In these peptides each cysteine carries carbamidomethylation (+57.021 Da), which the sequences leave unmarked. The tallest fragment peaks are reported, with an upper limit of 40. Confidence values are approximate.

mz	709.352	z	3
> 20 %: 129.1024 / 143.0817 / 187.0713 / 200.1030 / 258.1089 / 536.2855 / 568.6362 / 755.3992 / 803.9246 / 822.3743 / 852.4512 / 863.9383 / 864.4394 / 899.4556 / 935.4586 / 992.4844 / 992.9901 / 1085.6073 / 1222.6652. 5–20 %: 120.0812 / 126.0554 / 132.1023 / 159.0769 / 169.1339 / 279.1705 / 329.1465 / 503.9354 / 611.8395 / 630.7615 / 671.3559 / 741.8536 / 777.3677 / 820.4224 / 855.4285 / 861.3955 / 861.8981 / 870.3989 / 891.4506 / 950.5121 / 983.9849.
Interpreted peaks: 132.10 [y1], 143.08 [b2], 200.10 [b3], 258.11 [internal AGE], 329.15 [b4], 611.84 [y12²⁺], 820.42 [y16²⁺], 855.43 [y17-NH3²⁺], 863.94 [y17²⁺], 864.44 [y17²⁺+i], 899.46 [y18²⁺], 992.48 [y20²⁺], 992.99 [y20²⁺+i], 1085.61 [y11], 1222.67 [y12]
Ranked matches:
1) AAGEASCASVHGANRLGANSLL: 0.90
Share of listed intensity explained: 39% | Bond coverage: 8 of 21 | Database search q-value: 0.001 | Organism: Trichoplusia ni | Order not shown by the fragments: C7-V10, G12-L21

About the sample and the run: Sample organism: Trichoplusia ni. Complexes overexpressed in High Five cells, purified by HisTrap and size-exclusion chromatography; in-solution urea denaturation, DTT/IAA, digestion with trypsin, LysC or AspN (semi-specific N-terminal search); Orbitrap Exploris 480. Experimental condition: strain: High Five cells; material: purified recombinant human UBR4/KCMF1/CALM1 complex with copurified insect proteins; extract: HisTrap affinity and size-exclusion purification. The proteins had been digested by Asp-N. Spectra from Orbitrap Exploris 480, fragmentation method HCD.